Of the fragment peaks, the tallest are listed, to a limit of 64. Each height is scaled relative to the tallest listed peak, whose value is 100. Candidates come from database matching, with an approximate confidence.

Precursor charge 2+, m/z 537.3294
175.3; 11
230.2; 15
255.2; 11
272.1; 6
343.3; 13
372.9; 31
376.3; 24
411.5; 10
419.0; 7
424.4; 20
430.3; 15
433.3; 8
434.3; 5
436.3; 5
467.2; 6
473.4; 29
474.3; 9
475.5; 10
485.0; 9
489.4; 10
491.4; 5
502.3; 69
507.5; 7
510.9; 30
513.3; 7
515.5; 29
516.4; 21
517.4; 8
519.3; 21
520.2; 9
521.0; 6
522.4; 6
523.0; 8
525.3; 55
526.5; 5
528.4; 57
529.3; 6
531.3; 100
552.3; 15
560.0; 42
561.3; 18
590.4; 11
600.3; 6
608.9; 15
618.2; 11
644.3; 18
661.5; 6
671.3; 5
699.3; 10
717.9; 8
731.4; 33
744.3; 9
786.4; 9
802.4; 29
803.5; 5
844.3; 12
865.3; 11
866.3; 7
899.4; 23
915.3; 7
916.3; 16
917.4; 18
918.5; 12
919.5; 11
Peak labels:
y1	175.3
y2	272.1
y3	343.3
y6	644.3
b2	430.3
b4	618.2
b5	731.4
b6	802.4
b7	899.4
b4-H2O	600.3
a3	489.4
prec-H2O++	528.4
b6 isotope	803.5
Shortlist:
#1 [TMT6plex]-SISTLAPR | 0.70
Neutral mass: 1072.644 Da

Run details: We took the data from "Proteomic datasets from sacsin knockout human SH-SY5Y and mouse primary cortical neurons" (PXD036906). Source organism: Mus musculus. Proteolysis was carried out with trypsin. Frag. method: CID. Fragment masses are of low resolution, good to about 0.5 m/z.